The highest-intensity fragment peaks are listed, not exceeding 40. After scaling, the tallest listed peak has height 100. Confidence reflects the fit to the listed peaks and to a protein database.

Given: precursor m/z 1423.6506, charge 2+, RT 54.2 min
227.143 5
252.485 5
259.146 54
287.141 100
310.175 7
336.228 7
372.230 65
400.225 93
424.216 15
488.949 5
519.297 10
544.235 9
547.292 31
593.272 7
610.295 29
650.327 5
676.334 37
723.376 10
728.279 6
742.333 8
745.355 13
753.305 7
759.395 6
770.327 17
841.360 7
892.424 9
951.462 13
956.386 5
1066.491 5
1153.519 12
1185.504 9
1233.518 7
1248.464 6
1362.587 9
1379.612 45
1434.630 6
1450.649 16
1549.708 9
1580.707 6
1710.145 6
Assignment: [Acetyl]-MLLFESFC[Carbamidomethyl]GGLVAPESDNNLWNYK (confidence 90%)
Calculated monoisotopic mass: 2845.3091 Da; Mass error: -7.9 ppm; Share of listed intensity explained: 82%; Bond coverage: 14 of 23; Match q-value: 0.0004; Measured neutral mass: 2845.287 Da; Residues whose order the peaks leave open: M1-L2, S6-L11, P14-E15, Y23-K24
Annotated peaks:
| m/z | ion |
|---|---|
| 259.146 | a2 |
| 287.141 | b2 |
| 310.175 | y2 |
| 372.230 | a3 |
| 400.225 | b3 |
| 424.216 | y3 |
| 519.297 | a4 |
| 547.292 | b4 |
| 593.272 | y4-NH3 |
| 610.295 | y4 |
| 676.334 | b5 |
| 723.376 | y5 |
| 745.355 | b6-H2O |
| 892.424 | b7-H2O |
| 951.462 | y7 |
| 1066.491 | y8 |
| 1153.519 | y9 |
| 1362.587 | y11-NH3 |
| 1379.612 | y11 |
| 1450.649 | y12 |
| 1549.708 | y13 |

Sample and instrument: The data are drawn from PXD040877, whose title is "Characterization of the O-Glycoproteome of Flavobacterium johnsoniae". The biological source of the sample is Flavobacterium johnsoniae UW101. Recorded for this sample: strain: UW101; material: soluble fraction; extract: SDS-PAGE gel bands, trypsin digest. The proteins underwent trypsin digestion. Measurements were performed with Orbitrap Fusion Lumos as the instrument.